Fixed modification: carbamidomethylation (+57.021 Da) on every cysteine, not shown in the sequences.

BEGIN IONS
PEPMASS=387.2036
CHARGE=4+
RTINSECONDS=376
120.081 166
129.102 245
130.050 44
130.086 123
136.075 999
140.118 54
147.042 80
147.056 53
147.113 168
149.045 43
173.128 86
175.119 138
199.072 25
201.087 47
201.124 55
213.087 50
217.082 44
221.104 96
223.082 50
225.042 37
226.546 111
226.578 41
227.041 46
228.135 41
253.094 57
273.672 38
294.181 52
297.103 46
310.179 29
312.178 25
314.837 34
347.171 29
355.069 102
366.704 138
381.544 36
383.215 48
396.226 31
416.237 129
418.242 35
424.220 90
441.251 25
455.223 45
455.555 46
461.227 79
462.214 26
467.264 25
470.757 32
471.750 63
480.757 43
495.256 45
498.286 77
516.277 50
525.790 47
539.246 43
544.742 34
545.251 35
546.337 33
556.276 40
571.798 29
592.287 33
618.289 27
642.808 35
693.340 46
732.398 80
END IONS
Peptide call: IGGASEAEVGEKKDR
Confidence in the match: 99%
Alternative assignments: none found
Modified residues: none; Theoretical neutral mass: 1544.7794 Da; Matched intensity: 17%; Bonds covered: 8 of 14; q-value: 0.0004; Order taken from the database: I1-G3, A4-E6, G10-E11, K13-D14
Marked peaks: 175.119: y(1), 418.242: y(3), 546.337: y(4), 273.672: y(4)^2+, 732.398: y(6), 366.704: y(6)^2+, 416.237: y(7)^2+, 480.757: y(8)^2+, 516.277: y(9)^2+, 228.135: b(3), 471.750: y(8)-H2O^2+, 571.798: y(10)-H2O^2+

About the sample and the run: The sample is from Arabidopsis thaliana. The digesting enzyme was trypsin. Acquisition: HCD on Orbitrap Exploris 480.